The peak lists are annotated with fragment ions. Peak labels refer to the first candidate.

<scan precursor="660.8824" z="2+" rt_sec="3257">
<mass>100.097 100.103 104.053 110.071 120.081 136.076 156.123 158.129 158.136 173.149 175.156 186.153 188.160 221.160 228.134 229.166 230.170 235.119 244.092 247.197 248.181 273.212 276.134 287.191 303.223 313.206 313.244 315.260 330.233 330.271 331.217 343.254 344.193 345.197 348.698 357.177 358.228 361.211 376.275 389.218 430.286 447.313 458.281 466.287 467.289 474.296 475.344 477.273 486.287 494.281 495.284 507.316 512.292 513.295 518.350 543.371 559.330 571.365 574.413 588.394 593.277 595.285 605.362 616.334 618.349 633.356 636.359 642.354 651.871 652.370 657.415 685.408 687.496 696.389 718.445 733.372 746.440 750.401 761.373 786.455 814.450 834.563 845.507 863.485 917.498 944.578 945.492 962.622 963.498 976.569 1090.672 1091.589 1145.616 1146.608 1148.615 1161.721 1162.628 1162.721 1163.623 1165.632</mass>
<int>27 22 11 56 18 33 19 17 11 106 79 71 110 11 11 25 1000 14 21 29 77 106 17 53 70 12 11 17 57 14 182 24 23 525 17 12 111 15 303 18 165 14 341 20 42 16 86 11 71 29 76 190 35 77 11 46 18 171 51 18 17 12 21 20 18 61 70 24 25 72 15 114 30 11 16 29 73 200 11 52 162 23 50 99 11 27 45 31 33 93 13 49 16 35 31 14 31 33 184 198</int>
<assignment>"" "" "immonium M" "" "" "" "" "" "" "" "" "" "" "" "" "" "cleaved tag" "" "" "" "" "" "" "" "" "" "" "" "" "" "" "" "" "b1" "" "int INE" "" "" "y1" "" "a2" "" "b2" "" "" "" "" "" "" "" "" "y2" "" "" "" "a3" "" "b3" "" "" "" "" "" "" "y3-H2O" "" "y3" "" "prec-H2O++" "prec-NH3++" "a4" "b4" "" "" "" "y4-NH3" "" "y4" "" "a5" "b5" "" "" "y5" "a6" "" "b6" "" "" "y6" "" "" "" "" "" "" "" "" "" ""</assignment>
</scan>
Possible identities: {"(tmt)-DLINEMK(tmt)": 0.99}
Modified residues: a TMT 6/10/11-plex tag on the N-terminus and a TMT 6/10/11-plex tag on K7
Chemical formula: C52[13C]8H103N11[15N]2O17S
Monoisotopic mass: 1319.7525 Da
Precursor error: -1.7 ppm
Intensity explained: 55%
Measured neutral mass: 1319.750 Da
Stretches of unproven order: none

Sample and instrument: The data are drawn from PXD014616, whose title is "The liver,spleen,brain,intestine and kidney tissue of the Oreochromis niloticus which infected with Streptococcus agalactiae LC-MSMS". The sample was taken from Oreochromis niloticus niloticus. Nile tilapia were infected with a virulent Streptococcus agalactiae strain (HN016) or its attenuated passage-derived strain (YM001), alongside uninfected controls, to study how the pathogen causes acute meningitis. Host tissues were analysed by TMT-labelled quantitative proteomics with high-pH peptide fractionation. Sample conditions: fraction: 10. The proteins had been digested by trypsin. Instrument: Q Exactive; fragmentation: HCD.